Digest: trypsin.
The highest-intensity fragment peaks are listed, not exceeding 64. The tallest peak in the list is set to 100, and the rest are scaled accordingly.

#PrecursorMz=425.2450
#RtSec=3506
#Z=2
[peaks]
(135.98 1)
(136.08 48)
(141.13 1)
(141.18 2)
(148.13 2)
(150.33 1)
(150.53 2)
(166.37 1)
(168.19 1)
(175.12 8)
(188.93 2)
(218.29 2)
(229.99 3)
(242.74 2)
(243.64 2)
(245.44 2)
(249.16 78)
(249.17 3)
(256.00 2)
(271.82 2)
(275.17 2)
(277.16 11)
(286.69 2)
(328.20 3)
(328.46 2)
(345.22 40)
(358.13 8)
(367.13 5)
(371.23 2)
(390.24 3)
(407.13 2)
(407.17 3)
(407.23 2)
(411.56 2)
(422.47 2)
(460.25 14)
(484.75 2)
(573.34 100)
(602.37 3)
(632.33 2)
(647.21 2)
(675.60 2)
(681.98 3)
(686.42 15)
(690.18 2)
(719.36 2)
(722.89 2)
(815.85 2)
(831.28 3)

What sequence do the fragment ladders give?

Taking the precursor at m/z 425.2450 with its charge of 2+, we get a neutral mass of 848.475 Da.

The y series goes from the C-terminus, and its starting value is water plus a proton (19.018):
y1 175.12: +156.10 = R
y3 345.22: +170.10 = possibly A + V, or G + L/I (order not shown)
y4 460.25: +115.03 = D
y5 573.34: +113.09 = L/I
y6 686.42: +113.08 = L/I
Difference between MH+ and the last y ion: 163.06 = Y

b ladder, read from the N-terminal end, beginning with a proton (1.007):
b2 277.16: +276.15 = possibly L/I + Y (order not shown)
b3 390.24: +113.08 = L/I

Reading, N- to C-terminus: YLLD<170.10>R (unresolved stretches are given as masses). L = Leu or Ile.

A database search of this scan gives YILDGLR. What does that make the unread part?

- GL: calculated 170.106, observed 170.10
The whole peptide comes to 848.476 Da, against 848.475 measured.

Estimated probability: 0.99
Matched peaks: 573.34 = y5, 249.16 = a2, 136.08 = immonium Y, 345.22 = y3, 686.42 = y6, 460.25 = y4, 277.16 = b2, 175.12 = y1, 390.24 = b3, 328.20 = y3-17